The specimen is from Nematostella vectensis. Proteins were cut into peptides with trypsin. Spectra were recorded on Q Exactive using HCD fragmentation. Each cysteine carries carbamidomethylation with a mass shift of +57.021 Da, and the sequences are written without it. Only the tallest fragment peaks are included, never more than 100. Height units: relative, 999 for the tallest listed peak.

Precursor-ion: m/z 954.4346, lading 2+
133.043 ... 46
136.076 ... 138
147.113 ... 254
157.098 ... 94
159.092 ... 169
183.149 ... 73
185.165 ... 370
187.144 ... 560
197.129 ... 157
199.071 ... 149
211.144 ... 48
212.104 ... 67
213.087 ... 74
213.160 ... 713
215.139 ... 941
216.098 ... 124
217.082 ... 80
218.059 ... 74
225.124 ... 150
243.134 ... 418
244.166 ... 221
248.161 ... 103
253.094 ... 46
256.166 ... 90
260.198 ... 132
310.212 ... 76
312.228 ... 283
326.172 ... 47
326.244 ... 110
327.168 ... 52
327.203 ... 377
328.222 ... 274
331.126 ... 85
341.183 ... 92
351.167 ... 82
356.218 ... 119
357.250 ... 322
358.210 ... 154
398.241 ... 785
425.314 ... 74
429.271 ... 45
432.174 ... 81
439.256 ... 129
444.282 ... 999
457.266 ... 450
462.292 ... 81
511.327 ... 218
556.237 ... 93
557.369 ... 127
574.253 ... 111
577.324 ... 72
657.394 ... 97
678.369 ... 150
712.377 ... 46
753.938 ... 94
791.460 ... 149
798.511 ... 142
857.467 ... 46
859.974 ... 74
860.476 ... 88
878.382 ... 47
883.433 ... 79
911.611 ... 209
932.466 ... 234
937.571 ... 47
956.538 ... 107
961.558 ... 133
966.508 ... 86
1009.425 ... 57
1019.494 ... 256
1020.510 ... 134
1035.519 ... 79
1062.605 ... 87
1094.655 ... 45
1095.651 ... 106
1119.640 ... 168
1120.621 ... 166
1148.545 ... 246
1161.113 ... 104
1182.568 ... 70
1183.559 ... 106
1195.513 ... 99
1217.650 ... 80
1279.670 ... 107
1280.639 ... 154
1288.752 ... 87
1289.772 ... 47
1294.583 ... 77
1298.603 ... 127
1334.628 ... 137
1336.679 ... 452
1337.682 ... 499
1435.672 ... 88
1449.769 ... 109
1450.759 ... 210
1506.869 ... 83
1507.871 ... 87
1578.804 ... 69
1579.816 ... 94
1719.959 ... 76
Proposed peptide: [+43.0058]-VSENTWESPFCAVNPK [about even, 40%]
Ions assigned: 133.04 -> imm C(cam) | 147.11 -> y1 | 159.09 -> imm W | 212.10 -> b2-H2O | 244.17 -> y2 | 341.18 -> y3-NH3 | 358.21 -> y3 | 556.24 -> b5-H2O | 574.25 -> b5 | 932.47 -> y8 | 1019.49 -> y9 | 1148.55 -> y10 | 1334.63 -> y11 | 1435.67 -> y12